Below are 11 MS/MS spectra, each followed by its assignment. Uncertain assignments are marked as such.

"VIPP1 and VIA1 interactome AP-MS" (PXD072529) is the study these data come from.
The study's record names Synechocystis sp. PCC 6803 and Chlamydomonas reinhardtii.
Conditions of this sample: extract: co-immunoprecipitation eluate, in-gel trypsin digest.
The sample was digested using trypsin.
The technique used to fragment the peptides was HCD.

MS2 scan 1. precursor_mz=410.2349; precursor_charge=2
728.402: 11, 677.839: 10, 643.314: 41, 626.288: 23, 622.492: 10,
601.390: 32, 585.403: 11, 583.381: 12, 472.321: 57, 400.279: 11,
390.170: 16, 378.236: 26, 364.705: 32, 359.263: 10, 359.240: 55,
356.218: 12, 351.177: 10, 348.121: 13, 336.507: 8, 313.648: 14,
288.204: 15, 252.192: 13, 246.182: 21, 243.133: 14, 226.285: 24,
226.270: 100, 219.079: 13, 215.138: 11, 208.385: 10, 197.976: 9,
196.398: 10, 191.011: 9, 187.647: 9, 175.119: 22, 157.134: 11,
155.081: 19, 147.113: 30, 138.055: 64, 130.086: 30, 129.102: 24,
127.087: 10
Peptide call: AM[+15.9949]EIIVK
Assignment confidence: firm
Molecular formula: C36H66N8O11S
Error: -2.4 ppm
Bonds covered: 5 of 6
Annotation: 129.10 (y1-H2O); 130.09 (y1-NH3); 147.11 (y1); 155.08 (b2-CH4SO); 219.08 (b2); 246.18 (y2); 348.12 (b3); 359.26 (y3); 378.24 (precursor-CH4SO++); 583.38 (y5-H2O); 601.39 (y5)

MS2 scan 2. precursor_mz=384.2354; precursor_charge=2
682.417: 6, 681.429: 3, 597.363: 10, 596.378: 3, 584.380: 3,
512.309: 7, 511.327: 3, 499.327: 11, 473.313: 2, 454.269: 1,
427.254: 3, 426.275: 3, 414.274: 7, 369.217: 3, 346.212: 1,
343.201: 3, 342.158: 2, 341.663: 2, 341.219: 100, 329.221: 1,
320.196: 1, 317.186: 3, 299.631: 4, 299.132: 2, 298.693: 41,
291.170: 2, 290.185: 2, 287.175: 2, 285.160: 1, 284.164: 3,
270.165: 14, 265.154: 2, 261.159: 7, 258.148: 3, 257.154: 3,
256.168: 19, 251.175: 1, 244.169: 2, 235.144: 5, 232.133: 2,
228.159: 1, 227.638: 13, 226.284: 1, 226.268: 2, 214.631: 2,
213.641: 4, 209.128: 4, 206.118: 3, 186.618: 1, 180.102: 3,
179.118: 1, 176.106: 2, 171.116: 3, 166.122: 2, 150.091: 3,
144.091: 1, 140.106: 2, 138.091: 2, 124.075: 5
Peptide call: GRGRPPK
Assignment confidence: speculative
Annotation: 244.17 (y2); 341.22 (y3); 427.25 (b4)

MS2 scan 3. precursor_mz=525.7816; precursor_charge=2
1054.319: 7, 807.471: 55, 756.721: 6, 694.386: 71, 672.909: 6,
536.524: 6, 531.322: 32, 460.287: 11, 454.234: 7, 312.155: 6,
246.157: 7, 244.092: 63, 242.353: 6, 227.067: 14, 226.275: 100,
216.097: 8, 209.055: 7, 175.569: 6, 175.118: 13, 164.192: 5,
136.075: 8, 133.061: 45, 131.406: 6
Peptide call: DQLYATIAR
Assignment confidence: firm
Molecular formula: C46H75N13O15
Error: -1.8 ppm
Bonds covered: 6 of 8
Annotation: 136.08 (imm. Y); 175.12 (y1); 216.10 (a2); 227.07 (b2-NH3); 244.09 (b2); 246.16 (y2); 460.29 (y4); 531.32 (y5); 694.39 (y6); 807.47 (y7)

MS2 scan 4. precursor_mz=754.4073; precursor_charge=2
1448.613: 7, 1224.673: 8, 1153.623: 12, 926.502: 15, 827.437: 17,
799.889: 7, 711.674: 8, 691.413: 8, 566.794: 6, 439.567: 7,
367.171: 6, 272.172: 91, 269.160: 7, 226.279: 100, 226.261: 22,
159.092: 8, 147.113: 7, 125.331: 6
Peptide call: WPAGAVVGLQAADPR
Assignment confidence: good
Molecular formula: C68H106N20O19
Error: +3.8 ppm
Bonds covered: 5 of 14
Annotation: 159.09 (imm. W); 272.17 (y2); 827.44 (y8); 926.50 (y9); 1153.62 (y12); 1224.67 (y13)

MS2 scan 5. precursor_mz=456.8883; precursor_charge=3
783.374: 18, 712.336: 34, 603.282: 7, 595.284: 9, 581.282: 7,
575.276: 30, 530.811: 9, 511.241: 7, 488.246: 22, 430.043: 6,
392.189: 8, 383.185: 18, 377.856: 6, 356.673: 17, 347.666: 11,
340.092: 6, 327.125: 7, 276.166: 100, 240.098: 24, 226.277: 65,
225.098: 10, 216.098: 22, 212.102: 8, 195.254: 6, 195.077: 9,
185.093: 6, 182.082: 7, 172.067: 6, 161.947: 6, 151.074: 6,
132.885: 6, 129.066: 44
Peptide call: EQTNLAHSPDTR
Assignment confidence: good
Molecular formula: C55H89N19O22
Error: +0.1 ppm
Bonds covered: 5 of 11
Annotation: 185.09 (internal SP); 216.10 (internal TN); 225.10 (internal HS); 240.10 (b2-H2O); 276.17 (y2); 347.67 (y6-H2O++); 356.67 (y6++); 383.19 (y7-H2O++); 392.19 (y7++); 488.25 (y4); 575.28 (y5); 712.34 (y6); 783.37 (y7)

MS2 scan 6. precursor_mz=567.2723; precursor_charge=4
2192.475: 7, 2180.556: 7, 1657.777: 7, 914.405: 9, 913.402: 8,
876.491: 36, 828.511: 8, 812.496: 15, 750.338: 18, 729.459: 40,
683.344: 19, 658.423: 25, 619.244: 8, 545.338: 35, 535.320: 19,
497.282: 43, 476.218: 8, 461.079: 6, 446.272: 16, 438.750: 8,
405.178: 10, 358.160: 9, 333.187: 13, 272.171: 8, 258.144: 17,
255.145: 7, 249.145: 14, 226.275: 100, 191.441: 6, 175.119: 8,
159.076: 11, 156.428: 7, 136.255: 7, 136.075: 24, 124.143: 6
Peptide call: HPDAESLYVEEVDVGEPQPR
Assignment confidence: good
Molecular formula: C98H148N26O36
Error: +2.3 ppm
Bonds covered: 6 of 19
Annotation: 136.08 (imm. Y); 175.12 (y1); 249.15 (y4++); 255.15 (y2-NH3); 272.17 (y2); 358.16 (internal VEE); 497.28 (y4); 619.24 (b6-H2O); 683.34 (y6); 750.34 (b7); 913.40 (b8); 914.41 (b8 iso1)

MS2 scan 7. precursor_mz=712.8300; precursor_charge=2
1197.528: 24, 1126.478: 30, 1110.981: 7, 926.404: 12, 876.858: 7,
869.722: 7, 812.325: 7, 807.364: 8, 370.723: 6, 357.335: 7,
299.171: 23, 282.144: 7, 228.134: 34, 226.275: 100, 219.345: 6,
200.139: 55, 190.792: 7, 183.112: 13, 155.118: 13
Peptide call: NLAAETEQEYEK
Assignment confidence: good
Molecular formula: C60H93N15O25
Error: -0.9 ppm
Bonds covered: 3 of 11
Annotation: 200.14 (a2); 228.13 (b2); 282.14 (b3-NH3); 299.17 (b3); 926.40 (y7); 1126.48 (y9); 1197.53 (y10)

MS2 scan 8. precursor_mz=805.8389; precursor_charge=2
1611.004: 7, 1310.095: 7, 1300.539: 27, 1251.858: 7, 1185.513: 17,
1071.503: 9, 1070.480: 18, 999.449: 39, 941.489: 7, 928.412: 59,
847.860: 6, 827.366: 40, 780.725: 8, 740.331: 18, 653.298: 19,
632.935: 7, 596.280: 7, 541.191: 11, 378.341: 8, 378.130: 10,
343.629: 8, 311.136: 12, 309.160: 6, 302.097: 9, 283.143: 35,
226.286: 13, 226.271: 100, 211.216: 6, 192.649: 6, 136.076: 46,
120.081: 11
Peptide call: YFDDAATSSGGGYSGR
Assignment confidence: firm
Molecular formula: C68H95N19O27
Error: -0.8 ppm
Bonds covered: 9 of 15
Annotation: 120.08 (imm. F); 136.08 (imm. Y); 283.14 (a2); 302.10 (internal DDA); 311.14 (b2); 378.13 (internal FDD); 541.19 (b4); 596.28 (y6); 653.30 (y7); 740.33 (y8); 827.37 (y9); 928.41 (y10); 999.45 (y11); 1070.48 (y12); 1185.51 (y13); 1300.54 (y14)

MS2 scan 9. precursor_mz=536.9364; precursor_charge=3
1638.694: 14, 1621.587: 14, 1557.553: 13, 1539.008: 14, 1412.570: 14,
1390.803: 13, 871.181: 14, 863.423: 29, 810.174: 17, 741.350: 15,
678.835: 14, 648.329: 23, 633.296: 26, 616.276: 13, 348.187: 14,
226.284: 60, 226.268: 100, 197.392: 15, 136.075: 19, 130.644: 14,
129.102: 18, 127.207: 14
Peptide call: LYNNQLSQSVNSNK
Assignment confidence: good
Molecular formula: C67H109N21O25
Error: -1.8 ppm
Bonds covered: 4 of 13
Annotation: 129.10 (y1-H2O); 136.08 (imm. Y); 348.19 (y3); 616.28 (b5-NH3); 633.30 (b5); 648.33 (y6); 863.42 (y8)

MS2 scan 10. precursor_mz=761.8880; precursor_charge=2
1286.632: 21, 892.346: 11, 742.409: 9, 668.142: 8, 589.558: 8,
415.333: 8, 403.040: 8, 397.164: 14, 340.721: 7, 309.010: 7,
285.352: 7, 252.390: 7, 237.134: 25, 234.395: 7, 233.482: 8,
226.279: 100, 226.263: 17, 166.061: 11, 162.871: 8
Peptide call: VHC[+57.0215]LVGDYFTALK
Assignment confidence: good
Molecular formula: C70H107N17O19S
Error: -2.3 ppm
Bonds covered: 3 of 12
Annotation: 237.13 (b2); 397.16 (b3); 742.41 (y6); 1286.63 (y11)

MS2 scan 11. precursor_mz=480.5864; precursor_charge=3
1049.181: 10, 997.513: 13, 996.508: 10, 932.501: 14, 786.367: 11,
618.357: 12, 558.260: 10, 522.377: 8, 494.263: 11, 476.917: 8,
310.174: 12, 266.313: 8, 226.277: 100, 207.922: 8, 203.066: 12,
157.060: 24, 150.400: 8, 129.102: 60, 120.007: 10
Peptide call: SDLKPLDIM[+15.9949]TYK
Assignment confidence: good
Molecular formula: C64H106N14O21S
Error: -0.3 ppm
Bonds covered: 5 of 11
Annotation: 129.10 (y1-H2O); 203.07 (b2); 310.17 (y2); 494.26 (y4-CH4SO); 558.26 (y4); 786.37 (y6); 932.50 (y8-CH4SO); 996.51 (y8)